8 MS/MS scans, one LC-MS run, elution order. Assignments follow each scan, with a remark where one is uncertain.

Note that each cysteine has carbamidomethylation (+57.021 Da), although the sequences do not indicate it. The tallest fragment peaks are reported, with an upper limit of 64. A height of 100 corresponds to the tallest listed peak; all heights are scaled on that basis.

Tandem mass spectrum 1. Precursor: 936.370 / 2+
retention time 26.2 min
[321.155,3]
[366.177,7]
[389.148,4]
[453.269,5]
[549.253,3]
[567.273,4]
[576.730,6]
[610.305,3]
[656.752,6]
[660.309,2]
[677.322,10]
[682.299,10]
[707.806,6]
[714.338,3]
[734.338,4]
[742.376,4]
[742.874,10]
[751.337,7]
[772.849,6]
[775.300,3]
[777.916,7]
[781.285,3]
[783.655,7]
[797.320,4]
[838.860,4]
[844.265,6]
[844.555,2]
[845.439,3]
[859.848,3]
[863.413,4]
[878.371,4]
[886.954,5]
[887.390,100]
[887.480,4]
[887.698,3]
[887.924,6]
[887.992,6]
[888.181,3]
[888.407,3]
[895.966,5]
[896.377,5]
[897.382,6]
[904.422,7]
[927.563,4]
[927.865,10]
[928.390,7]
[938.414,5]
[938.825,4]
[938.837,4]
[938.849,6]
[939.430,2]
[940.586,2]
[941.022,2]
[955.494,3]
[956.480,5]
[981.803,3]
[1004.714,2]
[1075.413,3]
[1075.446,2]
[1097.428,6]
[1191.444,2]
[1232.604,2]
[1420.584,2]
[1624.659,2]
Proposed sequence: PGPNIES[Phospho]GNEDDDASFK
Conf.: 90%
Peak annotations:
[321.155,3] [unassigned]
[366.177,7] [b4]
[389.148,4] [unassigned]
[453.269,5] [unassigned]
[549.253,3] [y5-H2O]
[567.273,4] [y5]
[576.730,6] [unassigned]
[610.305,3] [unassigned]
[656.752,6] [unassigned]
[660.309,2] [unassigned]
[677.322,10] [b7-H3PO4]
[682.299,10] [y6]
[707.806,6] [unassigned]
[714.338,3] [unassigned]
[734.338,4] [b8-H3PO4]
[742.376,4] [unassigned]
[742.874,10] [unassigned]
[751.337,7] [unassigned]
[772.849,6] [unassigned]
[775.300,3] [b7]
[777.916,7] [unassigned]
[781.285,3] [unassigned]
[783.655,7] [unassigned]
[797.320,4] [y7]
[838.860,4] [y16-H3PO4++]
[844.265,6] [unassigned]
[844.555,2] [unassigned]
[845.439,3] [unassigned]
[859.848,3] [unassigned]
[863.413,4] [unassigned]
[878.371,4] [unassigned]
[886.954,5] [unassigned]
[887.390,100] [parent-H3PO4++]
[887.480,4] [unassigned]
[887.698,3] [unassigned]
[887.924,6] [unassigned]
[887.992,6] [unassigned]
[888.181,3] [unassigned]
[888.407,3] [unassigned]
[895.966,5] [unassigned]
[896.377,5] [unassigned]
[897.382,6] [unassigned]
[904.422,7] [unassigned]
[927.563,4] [unassigned]
[927.865,10] [parent-NH3++]
[928.390,7] [unassigned]
[938.414,5] [unassigned]
[938.825,4] [unassigned]
[938.837,4] [unassigned]
[938.849,6] [unassigned]
[939.430,2] [unassigned]
[940.586,2] [unassigned]
[941.022,2] [unassigned]
[955.494,3] [unassigned]
[956.480,5] [unassigned]
[981.803,3] [unassigned]
[1004.714,2] [unassigned]
[1075.413,3] [b10]
[1075.446,2] [unassigned]
[1097.428,6] [y10]
[1191.444,2] [unassigned]
[1232.604,2] [unassigned]
[1420.584,2] [unassigned]
[1624.659,2] [unassigned]

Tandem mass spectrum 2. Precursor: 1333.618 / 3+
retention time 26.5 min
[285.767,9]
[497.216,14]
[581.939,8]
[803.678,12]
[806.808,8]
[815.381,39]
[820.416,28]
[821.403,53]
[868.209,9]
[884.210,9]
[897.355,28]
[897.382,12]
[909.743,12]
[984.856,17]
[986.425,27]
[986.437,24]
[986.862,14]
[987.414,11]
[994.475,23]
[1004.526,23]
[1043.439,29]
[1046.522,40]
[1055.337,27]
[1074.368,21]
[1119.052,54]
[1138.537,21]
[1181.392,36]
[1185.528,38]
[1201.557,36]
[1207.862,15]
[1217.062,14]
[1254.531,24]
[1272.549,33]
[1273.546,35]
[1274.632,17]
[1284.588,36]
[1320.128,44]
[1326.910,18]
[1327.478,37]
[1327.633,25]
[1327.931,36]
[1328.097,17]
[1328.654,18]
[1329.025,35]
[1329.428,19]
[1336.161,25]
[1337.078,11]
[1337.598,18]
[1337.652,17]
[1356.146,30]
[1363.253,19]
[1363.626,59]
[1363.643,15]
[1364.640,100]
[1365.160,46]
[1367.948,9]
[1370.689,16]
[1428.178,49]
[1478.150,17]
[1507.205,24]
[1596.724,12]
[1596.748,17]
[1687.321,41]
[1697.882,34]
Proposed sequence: NVQQDNSEAGTQPQVQTDAQQTSQSPPSPELTSEENK picked at isotope +1
Conf.: 55%
Runners-up: another sequence or form, 45%
Peak annotations:
[285.767,9] [unassigned]
[497.216,14] [unassigned]
[581.939,8] [unassigned]
[803.678,12] [unassigned]
[806.808,8] [unassigned]
[815.381,39] [y15++]
[820.416,28] [y7]
[821.403,53] [unassigned]
[868.209,9] [unassigned]
[884.210,9] [unassigned]
[897.355,28] [unassigned]
[897.382,12] [b8-H2O]
[909.743,12] [unassigned]
[984.856,17] [unassigned]
[986.425,27] [b9]
[986.437,24] [unassigned]
[986.862,14] [unassigned]
[987.414,11] [unassigned]
[994.475,23] [unassigned]
[1004.526,23] [unassigned]
[1043.439,29] [b10]
[1046.522,40] [unassigned]
[1055.337,27] [unassigned]
[1074.368,21] [unassigned]
[1119.052,54] [unassigned]
[1138.537,21] [unassigned]
[1181.392,36] [unassigned]
[1185.528,38] [unassigned]
[1201.557,36] [y22++]
[1207.862,15] [unassigned]
[1217.062,14] [unassigned]
[1254.531,24] [b12-H2O]
[1272.549,33] [b12]
[1273.546,35] [b12 isotope]
[1274.632,17] [unassigned]
[1284.588,36] [unassigned]
[1320.128,44] [unassigned]
[1326.910,18] [unassigned]
[1327.478,37] [unassigned]
[1327.633,25] [y12]
[1327.931,36] [unassigned]
[1328.097,17] [unassigned]
[1328.654,18] [unassigned]
[1329.025,35] [unassigned]
[1329.428,19] [unassigned]
[1336.161,25] [unassigned]
[1337.078,11] [unassigned]
[1337.598,18] [unassigned]
[1337.652,17] [unassigned]
[1356.146,30] [unassigned]
[1363.253,19] [unassigned]
[1363.626,59] [unassigned]
[1363.643,15] [y25++]
[1364.640,100] [unassigned]
[1365.160,46] [unassigned]
[1367.948,9] [unassigned]
[1370.689,16] [unassigned]
[1428.178,49] [unassigned]
[1478.150,17] [unassigned]
[1507.205,24] [unassigned]
[1596.724,12] [b15]
[1596.748,17] [unassigned]
[1687.321,41] [unassigned]
[1697.882,34] [unassigned]

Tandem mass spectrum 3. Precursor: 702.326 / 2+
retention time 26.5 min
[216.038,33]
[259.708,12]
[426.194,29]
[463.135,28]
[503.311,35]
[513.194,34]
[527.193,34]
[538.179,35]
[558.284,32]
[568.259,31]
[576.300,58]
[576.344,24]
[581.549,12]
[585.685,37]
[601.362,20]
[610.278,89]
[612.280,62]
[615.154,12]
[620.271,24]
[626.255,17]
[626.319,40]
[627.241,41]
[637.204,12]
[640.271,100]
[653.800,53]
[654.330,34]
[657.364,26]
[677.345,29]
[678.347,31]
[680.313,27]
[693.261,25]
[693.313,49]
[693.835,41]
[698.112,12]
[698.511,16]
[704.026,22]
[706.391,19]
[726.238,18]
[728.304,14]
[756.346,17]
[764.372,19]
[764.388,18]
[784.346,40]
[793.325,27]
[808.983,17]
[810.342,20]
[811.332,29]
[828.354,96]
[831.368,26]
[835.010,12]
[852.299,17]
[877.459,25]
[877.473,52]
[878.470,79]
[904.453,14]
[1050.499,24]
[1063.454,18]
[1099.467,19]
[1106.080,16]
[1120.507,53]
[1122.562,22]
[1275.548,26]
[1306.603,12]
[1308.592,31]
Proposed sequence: PSVY[Phospho]LSTPSSASK
Conf.: 99%
Peak annotations:
[216.038,33] [unassigned]
[259.708,12] [unassigned]
[426.194,29] [unassigned]
[463.135,28] [unassigned]
[503.311,35] [unassigned]
[513.194,34] [unassigned]
[527.193,34] [b4]
[538.179,35] [unassigned]
[558.284,32] [y6-H2O]
[568.259,31] [unassigned]
[576.300,58] [y6]
[576.344,24] [unassigned]
[581.549,12] [unassigned]
[585.685,37] [unassigned]
[601.362,20] [unassigned]
[610.278,89] [y11++]
[612.280,62] [a5]
[615.154,12] [unassigned]
[620.271,24] [unassigned]
[626.255,17] [unassigned]
[626.319,40] [unassigned]
[627.241,41] [unassigned]
[637.204,12] [unassigned]
[640.271,100] [b5]
[653.800,53] [y12++]
[654.330,34] [unassigned]
[657.364,26] [unassigned]
[677.345,29] [y7]
[678.347,31] [unassigned]
[680.313,27] [unassigned]
[693.261,25] [unassigned]
[693.313,49] [parent-H2O++]
[693.835,41] [unassigned]
[698.112,12] [unassigned]
[698.511,16] [unassigned]
[704.026,22] [unassigned]
[706.391,19] [unassigned]
[726.238,18] [unassigned]
[728.304,14] [unassigned]
[756.346,17] [unassigned]
[764.372,19] [y8]
[764.388,18] [unassigned]
[784.346,40] [unassigned]
[793.325,27] [unassigned]
[808.983,17] [unassigned]
[810.342,20] [b7-H2O]
[811.332,29] [unassigned]
[828.354,96] [b7]
[831.368,26] [unassigned]
[835.010,12] [unassigned]
[852.299,17] [unassigned]
[877.459,25] [y9]
[877.473,52] [unassigned]
[878.470,79] [unassigned]
[904.453,14] [unassigned]
[1050.499,24] [unassigned]
[1063.454,18] [unassigned]
[1099.467,19] [b10]
[1106.080,16] [unassigned]
[1120.507,53] [y10]
[1122.562,22] [unassigned]
[1275.548,26] [unassigned]
[1306.603,12] [y12]
[1308.592,31] [unassigned]

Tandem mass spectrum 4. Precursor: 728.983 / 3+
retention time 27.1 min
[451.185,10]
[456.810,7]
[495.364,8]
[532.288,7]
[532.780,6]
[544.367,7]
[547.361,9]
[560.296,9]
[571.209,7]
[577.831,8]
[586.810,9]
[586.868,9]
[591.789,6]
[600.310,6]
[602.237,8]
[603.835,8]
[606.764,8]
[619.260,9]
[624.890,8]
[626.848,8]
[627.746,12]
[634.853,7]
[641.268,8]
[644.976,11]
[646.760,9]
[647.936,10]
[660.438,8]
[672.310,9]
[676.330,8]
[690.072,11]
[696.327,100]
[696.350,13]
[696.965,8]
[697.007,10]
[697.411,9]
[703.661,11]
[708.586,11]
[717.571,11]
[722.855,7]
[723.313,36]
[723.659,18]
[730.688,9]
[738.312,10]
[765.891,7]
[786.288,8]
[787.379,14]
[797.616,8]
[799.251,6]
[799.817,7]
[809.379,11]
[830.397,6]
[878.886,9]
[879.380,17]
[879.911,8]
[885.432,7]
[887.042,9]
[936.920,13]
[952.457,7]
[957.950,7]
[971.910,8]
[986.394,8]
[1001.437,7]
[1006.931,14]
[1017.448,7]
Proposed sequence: TLDS[Phospho]DEERPRPAPPDWSH
Conf.: 60%
Runners-up: another sequence or form, 40%
Peak annotations:
[451.185,10] [unassigned]
[456.810,7] [unassigned]
[495.364,8] [unassigned]
[532.288,7] [unassigned]
[532.780,6] [unassigned]
[544.367,7] [unassigned]
[547.361,9] [unassigned]
[560.296,9] [unassigned]
[571.209,7] [unassigned]
[577.831,8] [unassigned]
[586.810,9] [unassigned]
[586.868,9] [unassigned]
[591.789,6] [unassigned]
[600.310,6] [unassigned]
[602.237,8] [unassigned]
[603.835,8] [unassigned]
[606.764,8] [unassigned]
[619.260,9] [y15+++]
[624.890,8] [unassigned]
[626.848,8] [unassigned]
[627.746,12] [unassigned]
[634.853,7] [unassigned]
[641.268,8] [y5]
[644.976,11] [unassigned]
[646.760,9] [unassigned]
[647.936,10] [unassigned]
[660.438,8] [unassigned]
[672.310,9] [unassigned]
[676.330,8] [unassigned]
[690.072,11] [unassigned]
[696.327,100] [parent-H3PO4+++]
[696.350,13] [unassigned]
[696.965,8] [unassigned]
[697.007,10] [unassigned]
[697.411,9] [unassigned]
[703.661,11] [unassigned]
[708.586,11] [unassigned]
[717.571,11] [unassigned]
[722.855,7] [y12++]
[723.313,36] [parent-NH3+++]
[723.659,18] [unassigned]
[730.688,9] [unassigned]
[738.312,10] [y6]
[765.891,7] [unassigned]
[786.288,8] [unassigned]
[787.379,14] [y13++]
[797.616,8] [unassigned]
[799.251,6] [unassigned]
[799.817,7] [unassigned]
[809.379,11] [unassigned]
[830.397,6] [unassigned]
[878.886,9] [b15++]
[879.380,17] [b15++ isotope]
[879.911,8] [unassigned]
[885.432,7] [unassigned]
[887.042,9] [unassigned]
[936.920,13] [y16-H3PO4++]
[952.457,7] [unassigned]
[957.950,7] [unassigned]
[971.910,8] [b16++]
[986.394,8] [unassigned]
[1001.437,7] [unassigned]
[1006.931,14] [b17-NH3++]
[1017.448,7] [unassigned]

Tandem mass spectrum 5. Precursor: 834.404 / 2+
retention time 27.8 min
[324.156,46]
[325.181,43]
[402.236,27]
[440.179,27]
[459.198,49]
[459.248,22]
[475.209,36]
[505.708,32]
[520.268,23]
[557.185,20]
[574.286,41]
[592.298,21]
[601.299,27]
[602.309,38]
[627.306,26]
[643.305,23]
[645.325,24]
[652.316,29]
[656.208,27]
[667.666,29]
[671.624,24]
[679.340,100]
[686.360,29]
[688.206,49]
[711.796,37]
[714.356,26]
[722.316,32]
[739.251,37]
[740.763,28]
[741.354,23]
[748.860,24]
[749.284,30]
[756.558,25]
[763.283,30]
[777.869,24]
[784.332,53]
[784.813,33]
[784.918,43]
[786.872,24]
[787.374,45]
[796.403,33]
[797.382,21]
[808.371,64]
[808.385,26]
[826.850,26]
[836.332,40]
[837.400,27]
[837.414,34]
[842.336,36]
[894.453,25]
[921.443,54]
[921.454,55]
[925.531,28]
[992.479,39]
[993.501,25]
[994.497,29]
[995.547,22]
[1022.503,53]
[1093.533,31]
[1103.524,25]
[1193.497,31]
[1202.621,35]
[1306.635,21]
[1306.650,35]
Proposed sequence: no reliable match

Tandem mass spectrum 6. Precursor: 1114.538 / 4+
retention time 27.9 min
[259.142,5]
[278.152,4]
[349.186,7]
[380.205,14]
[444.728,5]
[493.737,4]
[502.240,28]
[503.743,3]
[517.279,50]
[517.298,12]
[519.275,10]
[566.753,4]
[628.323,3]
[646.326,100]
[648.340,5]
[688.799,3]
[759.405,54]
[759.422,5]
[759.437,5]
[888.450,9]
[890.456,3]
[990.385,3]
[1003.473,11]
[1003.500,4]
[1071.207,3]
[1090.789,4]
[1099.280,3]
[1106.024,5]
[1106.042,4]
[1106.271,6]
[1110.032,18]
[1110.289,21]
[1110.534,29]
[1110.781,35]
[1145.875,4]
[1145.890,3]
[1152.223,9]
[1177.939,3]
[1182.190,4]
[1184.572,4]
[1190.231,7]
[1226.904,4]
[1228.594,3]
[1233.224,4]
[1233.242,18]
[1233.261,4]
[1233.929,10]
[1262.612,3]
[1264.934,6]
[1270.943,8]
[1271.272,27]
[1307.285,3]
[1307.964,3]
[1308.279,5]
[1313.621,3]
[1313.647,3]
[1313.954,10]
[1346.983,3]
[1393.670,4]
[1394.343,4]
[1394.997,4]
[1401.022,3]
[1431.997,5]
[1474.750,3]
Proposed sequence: not identified

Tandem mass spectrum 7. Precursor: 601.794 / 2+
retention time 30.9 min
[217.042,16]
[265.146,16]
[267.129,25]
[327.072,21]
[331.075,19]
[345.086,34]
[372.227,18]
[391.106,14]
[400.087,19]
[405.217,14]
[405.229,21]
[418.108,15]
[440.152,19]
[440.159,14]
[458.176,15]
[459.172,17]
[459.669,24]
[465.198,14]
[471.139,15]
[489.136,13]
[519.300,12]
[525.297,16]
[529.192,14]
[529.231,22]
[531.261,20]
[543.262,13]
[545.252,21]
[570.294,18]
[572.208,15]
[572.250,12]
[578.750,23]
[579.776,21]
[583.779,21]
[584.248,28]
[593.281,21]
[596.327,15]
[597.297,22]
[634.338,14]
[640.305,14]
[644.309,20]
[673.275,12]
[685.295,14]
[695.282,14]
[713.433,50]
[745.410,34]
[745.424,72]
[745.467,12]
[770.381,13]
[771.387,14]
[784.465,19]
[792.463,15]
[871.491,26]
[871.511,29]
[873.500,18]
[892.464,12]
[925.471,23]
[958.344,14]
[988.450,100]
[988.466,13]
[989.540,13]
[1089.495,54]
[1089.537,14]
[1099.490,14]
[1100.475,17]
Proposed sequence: LTY[Phospho]LNLSGNK
Conf.: 75%
Runners-up: another sequence or form, 25%
Peak annotations:
[217.042,16] [unassigned]
[265.146,16] [unassigned]
[267.129,25] [unassigned]
[327.072,21] [unassigned]
[331.075,19] [unassigned]
[345.086,34] [unassigned]
[372.227,18] [unassigned]
[391.106,14] [unassigned]
[400.087,19] [unassigned]
[405.217,14] [unassigned]
[405.229,21] [unassigned]
[418.108,15] [unassigned]
[440.152,19] [unassigned]
[440.159,14] [b3-H2O]
[458.176,15] [unassigned]
[459.172,17] [unassigned]
[459.669,24] [unassigned]
[465.198,14] [unassigned]
[471.139,15] [unassigned]
[489.136,13] [unassigned]
[519.300,12] [unassigned]
[525.297,16] [unassigned]
[529.192,14] [unassigned]
[529.231,22] [unassigned]
[531.261,20] [unassigned]
[543.262,13] [unassigned]
[545.252,21] [y9++]
[570.294,18] [unassigned]
[572.208,15] [TY[Phospho]LN internal]
[572.250,12] [unassigned]
[578.750,23] [unassigned]
[579.776,21] [unassigned]
[583.779,21] [unassigned]
[584.248,28] [Y[Phospho]LNL internal]
[593.281,21] [parent-NH3++]
[596.327,15] [unassigned]
[597.297,22] [unassigned]
[634.338,14] [unassigned]
[640.305,14] [unassigned]
[644.309,20] [unassigned]
[673.275,12] [unassigned]
[685.295,14] [b5]
[695.282,14] [unassigned]
[713.433,50] [unassigned]
[745.410,34] [unassigned]
[745.424,72] [y7]
[745.467,12] [unassigned]
[770.381,13] [unassigned]
[771.387,14] [unassigned]
[784.465,19] [unassigned]
[792.463,15] [unassigned]
[871.491,26] [unassigned]
[871.511,29] [unassigned]
[873.500,18] [unassigned]
[892.464,12] [unassigned]
[925.471,23] [unassigned]
[958.344,14] [unassigned]
[988.450,100] [y8]
[988.466,13] [unassigned]
[989.540,13] [unassigned]
[1089.495,54] [y9]
[1089.537,14] [unassigned]
[1099.490,14] [unassigned]
[1100.475,17] [unassigned]

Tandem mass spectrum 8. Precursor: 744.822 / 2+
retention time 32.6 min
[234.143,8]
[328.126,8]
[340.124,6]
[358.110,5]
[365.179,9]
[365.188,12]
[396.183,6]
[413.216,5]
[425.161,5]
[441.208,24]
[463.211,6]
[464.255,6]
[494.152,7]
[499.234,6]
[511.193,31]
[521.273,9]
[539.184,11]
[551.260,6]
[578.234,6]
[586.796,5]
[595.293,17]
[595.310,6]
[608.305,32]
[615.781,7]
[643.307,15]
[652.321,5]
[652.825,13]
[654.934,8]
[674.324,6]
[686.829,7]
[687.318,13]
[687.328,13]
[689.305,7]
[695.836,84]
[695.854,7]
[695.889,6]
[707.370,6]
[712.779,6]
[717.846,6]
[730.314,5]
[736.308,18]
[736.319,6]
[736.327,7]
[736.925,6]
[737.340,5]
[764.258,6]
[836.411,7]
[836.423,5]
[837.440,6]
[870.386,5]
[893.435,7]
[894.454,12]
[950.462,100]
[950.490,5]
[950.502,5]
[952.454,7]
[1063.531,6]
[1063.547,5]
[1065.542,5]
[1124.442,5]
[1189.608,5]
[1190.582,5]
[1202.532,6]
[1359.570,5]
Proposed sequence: SNS[Phospho]GLGGEVSGVMSK
Conf.: 95%
Peak annotations:
[234.143,8] [y2]
[328.126,8] [b4-H3PO4]
[340.124,6] [unassigned]
[358.110,5] [unassigned]
[365.179,9] [unassigned]
[365.188,12] [y3]
[396.183,6] [unassigned]
[413.216,5] [unassigned]
[425.161,5] [unassigned]
[441.208,24] [b5-H3PO4]
[463.211,6] [unassigned]
[464.255,6] [y4]
[494.152,7] [unassigned]
[499.234,6] [unassigned]
[511.193,31] [unassigned]
[521.273,9] [y5]
[539.184,11] [b5]
[551.260,6] [unassigned]
[578.234,6] [unassigned]
[586.796,5] [unassigned]
[595.293,17] [y13-H3PO4++]
[595.310,6] [unassigned]
[608.305,32] [y6]
[615.781,7] [unassigned]
[643.307,15] [unassigned]
[652.321,5] [y14-H3PO4++]
[652.825,13] [unassigned]
[654.934,8] [unassigned]
[674.324,6] [unassigned]
[686.829,7] [unassigned]
[687.318,13] [unassigned]
[687.328,13] [unassigned]
[689.305,7] [unassigned]
[695.836,84] [parent-H3PO4++]
[695.854,7] [unassigned]
[695.889,6] [unassigned]
[707.370,6] [y7]
[712.779,6] [unassigned]
[717.846,6] [unassigned]
[730.314,5] [unassigned]
[736.308,18] [parent-NH3++]
[736.319,6] [unassigned]
[736.327,7] [unassigned]
[736.925,6] [unassigned]
[737.340,5] [unassigned]
[764.258,6] [b8-H2O]
[836.411,7] [unassigned]
[836.423,5] [y8]
[837.440,6] [unassigned]
[870.386,5] [b10-H3PO4]
[893.435,7] [y9]
[894.454,12] [unassigned]
[950.462,100] [y10]
[950.490,5] [unassigned]
[950.502,5] [unassigned]
[952.454,7] [unassigned]
[1063.531,6] [unassigned]
[1063.547,5] [y11]
[1065.542,5] [unassigned]
[1124.442,5] [b12]
[1189.608,5] [y13-H3PO4]
[1190.582,5] [unassigned]
[1202.532,6] [unassigned]
[1359.570,5] [unassigned]

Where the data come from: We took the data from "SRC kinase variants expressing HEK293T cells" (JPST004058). This one is from Homo sapiens. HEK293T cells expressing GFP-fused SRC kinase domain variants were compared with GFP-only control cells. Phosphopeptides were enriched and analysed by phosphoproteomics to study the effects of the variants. Experimental condition: strain: HEK293T; material: cell lysate; extract: TiO2 phosphopeptide enrichment. Digestion protease: trypsin.